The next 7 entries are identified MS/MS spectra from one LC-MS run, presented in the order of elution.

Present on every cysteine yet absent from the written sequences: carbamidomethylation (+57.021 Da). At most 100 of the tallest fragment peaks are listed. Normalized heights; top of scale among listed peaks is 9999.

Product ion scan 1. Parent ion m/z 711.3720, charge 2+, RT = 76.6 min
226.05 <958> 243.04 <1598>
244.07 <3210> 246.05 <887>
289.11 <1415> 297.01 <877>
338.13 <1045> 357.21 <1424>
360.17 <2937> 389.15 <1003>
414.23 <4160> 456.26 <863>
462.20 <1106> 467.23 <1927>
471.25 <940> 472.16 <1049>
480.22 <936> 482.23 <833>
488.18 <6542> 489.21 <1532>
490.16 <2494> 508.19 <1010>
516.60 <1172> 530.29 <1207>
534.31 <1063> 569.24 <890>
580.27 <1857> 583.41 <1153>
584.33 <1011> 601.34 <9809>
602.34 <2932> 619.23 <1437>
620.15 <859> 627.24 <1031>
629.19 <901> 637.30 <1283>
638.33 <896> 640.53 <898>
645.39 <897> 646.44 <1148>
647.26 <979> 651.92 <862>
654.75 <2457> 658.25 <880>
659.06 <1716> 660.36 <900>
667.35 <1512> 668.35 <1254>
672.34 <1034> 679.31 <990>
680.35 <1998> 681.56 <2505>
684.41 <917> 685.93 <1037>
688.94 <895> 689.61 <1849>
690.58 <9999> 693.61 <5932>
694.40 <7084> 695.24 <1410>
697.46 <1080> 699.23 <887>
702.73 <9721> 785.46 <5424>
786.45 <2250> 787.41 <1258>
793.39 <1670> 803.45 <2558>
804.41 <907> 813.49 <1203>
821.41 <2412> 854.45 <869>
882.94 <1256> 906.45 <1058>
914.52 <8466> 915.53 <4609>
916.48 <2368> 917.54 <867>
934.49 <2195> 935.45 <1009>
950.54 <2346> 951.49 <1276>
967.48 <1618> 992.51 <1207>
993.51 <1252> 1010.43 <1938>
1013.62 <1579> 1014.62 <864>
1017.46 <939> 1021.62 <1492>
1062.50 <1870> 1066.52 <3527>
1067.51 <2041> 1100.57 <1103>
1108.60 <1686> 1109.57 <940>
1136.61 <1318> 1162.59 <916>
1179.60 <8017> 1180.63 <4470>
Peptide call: YGTSVEAIIQANR
Est. probability: 0.99
Theoretical neutral mass: 1420.7310 Da | Precursor mass error: -1.1 ppm | Protein match: Spore germination protein (HNR31_002846, A0A7W0BYT2) | Species: Thermaerobacillus caldiproteolyticus | Neutral mass: 1420.729 Da
Peaks accounted for: 289.11 y2+, 360.17 y3+, 471.25 y4-NH3+, 480.22 a5+, 488.18 y4+, 489.21 y4+ M+1, 490.16 b5-H2O+, 508.19 b5+, 601.34 y5+, 602.34 y5+ M+1, 619.23 b6-H2O+, 637.30 b6+, 702.73 parent-H2O++, 785.46 y7+, 786.45 y7+ M+1, 821.41 b8+, 914.52 y8+, 915.53 y8+ M+1, 934.49 b9+, 935.45 b9+ M+1, 1013.62 y9+, 1014.62 y9+ M+1, 1062.50 b10+, 1100.57 y10+

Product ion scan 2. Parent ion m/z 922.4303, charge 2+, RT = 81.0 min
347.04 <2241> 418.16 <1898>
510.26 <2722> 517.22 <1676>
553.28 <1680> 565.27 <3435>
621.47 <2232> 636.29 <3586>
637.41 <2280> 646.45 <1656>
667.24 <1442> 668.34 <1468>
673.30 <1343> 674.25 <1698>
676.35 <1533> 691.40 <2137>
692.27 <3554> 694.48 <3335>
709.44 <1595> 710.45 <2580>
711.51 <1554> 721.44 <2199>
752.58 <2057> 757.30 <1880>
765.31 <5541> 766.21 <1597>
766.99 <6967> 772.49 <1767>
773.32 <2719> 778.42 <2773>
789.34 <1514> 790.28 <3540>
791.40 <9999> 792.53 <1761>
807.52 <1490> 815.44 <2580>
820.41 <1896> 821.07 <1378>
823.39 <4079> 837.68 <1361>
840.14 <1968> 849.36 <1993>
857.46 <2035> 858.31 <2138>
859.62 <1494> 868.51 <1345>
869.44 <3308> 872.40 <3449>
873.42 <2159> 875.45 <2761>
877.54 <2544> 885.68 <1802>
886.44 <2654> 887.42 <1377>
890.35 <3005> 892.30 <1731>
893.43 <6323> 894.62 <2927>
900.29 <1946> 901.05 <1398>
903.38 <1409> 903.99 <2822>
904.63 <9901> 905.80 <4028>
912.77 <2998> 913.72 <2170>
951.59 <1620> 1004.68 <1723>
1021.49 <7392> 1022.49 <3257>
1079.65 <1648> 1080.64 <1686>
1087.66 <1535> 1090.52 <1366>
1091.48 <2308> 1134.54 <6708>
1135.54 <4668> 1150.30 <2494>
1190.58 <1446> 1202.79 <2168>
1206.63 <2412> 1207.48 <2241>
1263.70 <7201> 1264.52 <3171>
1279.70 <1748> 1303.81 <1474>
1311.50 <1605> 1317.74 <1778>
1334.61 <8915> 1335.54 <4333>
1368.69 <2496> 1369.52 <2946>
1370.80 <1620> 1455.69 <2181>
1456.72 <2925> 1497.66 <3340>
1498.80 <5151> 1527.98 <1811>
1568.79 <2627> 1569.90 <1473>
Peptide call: GM[Oxidation]AAYAELQQAEFAAEK
Est. probability: 0.99
Theoretical neutral mass: 1842.8458 Da | Precursor mass error: +0.1 ppm | Protein match: Isocitrate lyase (HNR31_001611, A0A7W0BYS1) | Species: Thermaerobacillus caldiproteolyticus | Neutral mass: 1842.846 Da
Peaks accounted for: 347.04 b4+ or y3+, 418.16 y4+, 510.26 b5+, 553.28 a6+, 565.27 y5+, 676.35 y6-H2O+, 692.27 b7-H2O+, 694.48 y6+, 765.31 y7+, 766.21 y7+ M+1, 820.41 y15++, 823.39 b8+, 875.45 y8-H2O+, 893.43 y8+, 894.62 y8+ M+1, 1021.49 y9+, 1022.49 y9+ M+1, 1134.54 y10+, 1135.54 y10+ M+1, 1263.70 y11+, 1264.52 y11+ M+1, 1279.70 b12+, 1334.61 y12+, 1335.54 y12+ M+1, 1497.66 y13+, 1568.79 y14+, 1569.90 y14+ M+1

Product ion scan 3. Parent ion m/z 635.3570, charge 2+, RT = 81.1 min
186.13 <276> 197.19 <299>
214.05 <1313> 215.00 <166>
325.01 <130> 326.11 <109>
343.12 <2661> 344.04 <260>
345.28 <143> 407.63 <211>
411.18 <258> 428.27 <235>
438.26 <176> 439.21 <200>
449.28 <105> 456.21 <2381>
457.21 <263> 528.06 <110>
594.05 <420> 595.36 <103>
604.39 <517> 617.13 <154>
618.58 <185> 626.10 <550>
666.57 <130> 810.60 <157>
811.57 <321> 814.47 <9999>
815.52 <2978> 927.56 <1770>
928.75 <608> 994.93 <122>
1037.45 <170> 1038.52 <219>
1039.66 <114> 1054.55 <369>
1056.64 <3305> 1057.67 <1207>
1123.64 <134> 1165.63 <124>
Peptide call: NVEIPISQLEK
Est. probability: 0.99
Theoretical neutral mass: 1268.6976 Da | Precursor mass error: +1.4 ppm | Protein match: Glutamine synthetase (HNR31_003263, A0A7W0C079) | Species: Thermaerobacillus caldiproteolyticus | Neutral mass: 1268.699 Da
Peaks accounted for: 186.13 a2+, 197.19 b2-NH3+, 214.05 b2+, 343.12 b3+, 407.63 y7++, 428.27 a4+, 438.26 b4-H2O+, 439.21 b4-NH3+, 456.21 b4+, 457.21 b4+ M+1, 604.39 y5+, 814.47 y7+, 815.52 y7+ M+1, 927.56 y8+, 928.75 y8+ M+1, 1038.52 y9-H2O+, 1056.64 y9+, 1057.67 y9+ M+1, 1123.64 b10+

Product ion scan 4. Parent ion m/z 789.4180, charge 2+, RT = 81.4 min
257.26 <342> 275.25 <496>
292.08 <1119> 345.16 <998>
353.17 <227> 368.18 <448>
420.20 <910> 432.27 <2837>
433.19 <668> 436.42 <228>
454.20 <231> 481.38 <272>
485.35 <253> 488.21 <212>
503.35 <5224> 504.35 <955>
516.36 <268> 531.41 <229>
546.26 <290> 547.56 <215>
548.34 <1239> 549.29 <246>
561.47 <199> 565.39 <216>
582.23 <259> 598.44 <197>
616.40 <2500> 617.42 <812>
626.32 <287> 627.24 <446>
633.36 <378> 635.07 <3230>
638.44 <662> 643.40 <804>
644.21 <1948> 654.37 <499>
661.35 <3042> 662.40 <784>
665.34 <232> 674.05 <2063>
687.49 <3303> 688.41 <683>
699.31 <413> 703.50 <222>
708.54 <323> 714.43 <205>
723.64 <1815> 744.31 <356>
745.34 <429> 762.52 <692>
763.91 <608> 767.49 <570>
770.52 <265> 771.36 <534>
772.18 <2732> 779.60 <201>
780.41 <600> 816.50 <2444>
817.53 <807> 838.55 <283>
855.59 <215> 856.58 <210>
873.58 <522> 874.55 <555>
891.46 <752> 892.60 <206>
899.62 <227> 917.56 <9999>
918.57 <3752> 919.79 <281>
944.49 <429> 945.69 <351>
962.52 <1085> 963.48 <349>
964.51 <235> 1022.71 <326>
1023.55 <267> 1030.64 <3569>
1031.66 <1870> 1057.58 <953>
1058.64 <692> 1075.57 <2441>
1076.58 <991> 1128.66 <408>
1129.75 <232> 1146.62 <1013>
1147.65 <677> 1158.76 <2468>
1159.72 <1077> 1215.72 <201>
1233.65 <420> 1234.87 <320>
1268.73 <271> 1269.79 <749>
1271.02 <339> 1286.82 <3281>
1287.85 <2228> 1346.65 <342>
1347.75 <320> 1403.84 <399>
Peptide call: YQQQITEAIASGLR
Est. probability: 0.99
Theoretical neutral mass: 1576.8209 Da | Precursor mass error: +0.3 ppm | Protein match: N-acetylmuramoyl-L-alanine amidase (HNR31_000367, A0A7V9Z456) | Species: Thermaerobacillus caldiproteolyticus | Neutral mass: 1576.821 Da
Peaks accounted for: 275.25 b2-NH3+, 292.08 b2+, 345.16 y3+, 420.20 b3+, 432.27 y4+, 433.19 y4+ M+1, 485.35 y5-H2O+, 503.35 y5+, 504.35 y5+ M+1, 548.34 b4+, 549.29 b4+ M+1, 598.44 y6-H2O+, 616.40 y6+, 617.42 y6+ M+1, 633.36 a5+, 635.07 y12-H2O++, 643.40 b5-H2O+, 644.21 b5-NH3+ or y12++, 661.35 b5+, 662.40 b5+ M+1, 687.49 y7+, 688.41 y7+ M+1, 745.34 b6-NH3+, 762.52 b6+, 816.50 y8+, 817.53 y8+ M+1, 891.46 b7+, 892.60 b7+ M+1, 899.62 y9-H2O+, 917.56 y9+, 918.57 y9+ M+1, 944.49 b8-H2O+, 962.52 b8+, 963.48 b8+ M+1, 1030.64 y10+, 1031.66 y10+ M+1, 1057.58 b9-H2O+, 1075.57 b9+, 1076.58 b9+ M+1, 1128.66 b10-H2O+, 1129.75 b10-H2O+ M+1, 1146.62 b10+, 1147.65 b10+ M+1, 1158.76 y11+, 1159.72 y11+ M+1, 1215.72 b11-H2O+, 1233.65 b11+, 1268.73 y12-H2O+, 1269.79 y12-NH3+, 1286.82 y12+, 1287.85 y12+ M+1, 1403.84 b13+

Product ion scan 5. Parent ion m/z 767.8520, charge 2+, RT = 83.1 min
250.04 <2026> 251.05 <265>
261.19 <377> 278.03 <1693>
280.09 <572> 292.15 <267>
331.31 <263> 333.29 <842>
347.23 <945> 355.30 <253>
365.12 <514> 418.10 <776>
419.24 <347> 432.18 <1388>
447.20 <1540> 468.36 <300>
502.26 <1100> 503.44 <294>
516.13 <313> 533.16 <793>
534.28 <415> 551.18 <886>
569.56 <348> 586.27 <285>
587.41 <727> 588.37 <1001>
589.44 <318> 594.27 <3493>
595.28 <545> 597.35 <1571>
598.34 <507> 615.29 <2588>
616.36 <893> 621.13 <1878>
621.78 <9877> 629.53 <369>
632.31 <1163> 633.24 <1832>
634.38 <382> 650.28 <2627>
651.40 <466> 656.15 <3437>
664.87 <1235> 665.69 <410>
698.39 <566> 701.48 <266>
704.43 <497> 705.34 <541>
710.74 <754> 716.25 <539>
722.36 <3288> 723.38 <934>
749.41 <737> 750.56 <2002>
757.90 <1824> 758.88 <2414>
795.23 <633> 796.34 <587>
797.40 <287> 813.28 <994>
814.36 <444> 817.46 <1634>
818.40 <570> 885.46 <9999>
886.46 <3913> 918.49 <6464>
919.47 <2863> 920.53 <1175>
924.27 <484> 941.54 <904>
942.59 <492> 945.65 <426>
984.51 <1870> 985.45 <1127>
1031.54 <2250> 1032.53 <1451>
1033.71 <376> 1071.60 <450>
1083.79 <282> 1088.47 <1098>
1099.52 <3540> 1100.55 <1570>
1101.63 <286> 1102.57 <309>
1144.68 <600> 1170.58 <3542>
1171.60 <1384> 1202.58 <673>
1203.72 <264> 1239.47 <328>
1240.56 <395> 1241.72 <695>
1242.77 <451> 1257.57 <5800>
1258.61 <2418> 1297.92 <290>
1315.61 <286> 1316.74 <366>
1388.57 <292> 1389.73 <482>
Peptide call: NYSADVYQFNWK
Est. probability: 0.99
Theoretical neutral mass: 1533.6888 Da | Precursor mass error: +0.4 ppm | Protein match: Peptide/nickel transport system substrate-binding protein (HNR31_003217, A0A7W0C114) | Species: Thermaerobacillus caldiproteolyticus | Neutral mass: 1533.689 Da
Peaks accounted for: 250.04 a2+, 261.19 b2-NH3+, 278.03 b2+, 333.29 y2+, 347.23 b3-H2O+, 365.12 b3+, 418.10 b4-H2O+, 447.20 y3+, 533.16 b5-H2O+, 551.18 b5+, 594.27 y4+, 595.28 y4+ M+1, 632.31 b6-H2O+, 633.24 b6-NH3+, 634.38 b6-NH3+ M+1, 650.28 b6+, 651.40 b6+ M+1, 704.43 y5-H2O+, 705.34 y5-NH3+, 722.36 y5+, 723.38 y5+ M+1, 758.88 parent-H2O++, 795.23 b7-H2O+, 813.28 b7+, 814.36 b7+ M+1, 885.46 y6+, 886.46 y6+ M+1, 941.54 b8+, 942.59 b8+ M+1, 984.51 y7+, 985.45 y7+ M+1, 1088.47 b9+, 1099.52 y8+, 1100.55 y8+ M+1, 1170.58 y9+, 1171.60 y9+ M+1, 1202.58 b10+, 1203.72 b10+ M+1, 1240.56 y10-NH3+, 1257.57 y10+, 1258.61 y10+ M+1, 1388.57 b11+

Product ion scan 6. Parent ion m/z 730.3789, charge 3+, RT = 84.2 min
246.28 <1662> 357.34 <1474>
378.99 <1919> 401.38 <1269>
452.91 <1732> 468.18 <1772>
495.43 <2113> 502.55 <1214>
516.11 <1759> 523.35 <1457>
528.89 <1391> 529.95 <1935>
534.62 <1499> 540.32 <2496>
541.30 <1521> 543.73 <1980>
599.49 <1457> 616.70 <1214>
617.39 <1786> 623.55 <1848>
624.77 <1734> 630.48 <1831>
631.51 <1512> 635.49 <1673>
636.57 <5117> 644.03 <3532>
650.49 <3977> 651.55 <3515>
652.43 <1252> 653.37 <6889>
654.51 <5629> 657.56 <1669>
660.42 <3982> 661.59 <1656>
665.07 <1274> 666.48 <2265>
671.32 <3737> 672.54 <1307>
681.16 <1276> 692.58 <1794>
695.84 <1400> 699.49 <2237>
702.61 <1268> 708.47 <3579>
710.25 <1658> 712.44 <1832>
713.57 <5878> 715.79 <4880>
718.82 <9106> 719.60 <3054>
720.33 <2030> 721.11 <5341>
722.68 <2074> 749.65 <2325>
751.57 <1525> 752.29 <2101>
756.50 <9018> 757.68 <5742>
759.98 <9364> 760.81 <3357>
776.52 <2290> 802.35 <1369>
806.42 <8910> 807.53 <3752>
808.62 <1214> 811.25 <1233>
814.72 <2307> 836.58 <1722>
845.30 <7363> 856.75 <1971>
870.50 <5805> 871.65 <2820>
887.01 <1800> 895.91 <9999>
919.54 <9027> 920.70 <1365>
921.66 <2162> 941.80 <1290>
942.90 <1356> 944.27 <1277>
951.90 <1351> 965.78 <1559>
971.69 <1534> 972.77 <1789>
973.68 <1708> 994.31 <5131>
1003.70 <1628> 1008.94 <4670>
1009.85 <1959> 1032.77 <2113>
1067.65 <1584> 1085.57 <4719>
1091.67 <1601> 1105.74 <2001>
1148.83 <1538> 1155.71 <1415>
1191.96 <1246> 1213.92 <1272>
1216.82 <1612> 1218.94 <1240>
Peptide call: GQTLTGIAQAYNTNPEEIIR
Est. probability: 0.99
Theoretical neutral mass: 2188.1124 Da | Precursor mass error: +1.1 ppm | Protein match: Spore germination protein (HNR31_003768, A0A7V9ZAC4) | Species: Thermaerobacillus caldiproteolyticus | Neutral mass: 2188.115 Da
Peaks accounted for: 401.38 y3+, 540.32 b6-H2O+, 653.37 b7-H2O+, 660.42 y11++ or b13++, 671.32 b7+, 708.47 b14-H2O++, 756.50 y6+, 757.68 y6+ M+1, 759.98 y13++, 845.30 y15++, 870.50 y7+ or b9+, 895.91 y16++, 1085.57 y9+

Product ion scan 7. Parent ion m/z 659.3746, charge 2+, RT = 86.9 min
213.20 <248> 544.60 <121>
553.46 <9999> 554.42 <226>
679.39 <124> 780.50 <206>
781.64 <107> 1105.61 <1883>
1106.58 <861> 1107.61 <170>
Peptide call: VIPDITYLVER
Est. probability: 0.90
Theoretical neutral mass: 1316.7340 Da | Precursor mass error: +0.5 ppm | Protein match: Ribonuclease J (rnj, A0A7V9Z9K5) | Species: Thermaerobacillus caldiproteolyticus | Neutral mass: 1316.735 Da
Peaks accounted for: 213.20 b2+, 553.46 y9++, 679.39 y5+, 780.50 y6+, 781.64 y6+ M+1, 1105.61 y9+, 1106.58 y9+ M+1

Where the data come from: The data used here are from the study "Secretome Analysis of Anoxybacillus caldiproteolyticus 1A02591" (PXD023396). The analysed material came from Thermaerobacillus caldiproteolyticus. Sample details: strain: 1A02591; material: culture supernatant (secretome); medium: casein medium (0.3% casein, 0.2% yeast extract, artificial seawater, pH 7.5); time: 12 h growth at 55°C; extract: TCA/acetone precipitated proteins, trypsin digest; genome: JAEILW000000000. Digestion: trypsin. Instrument = LTQ Orbitrap Elite; fragmentation = CID. Expect fragment mass errors of up to 0.5 m/z.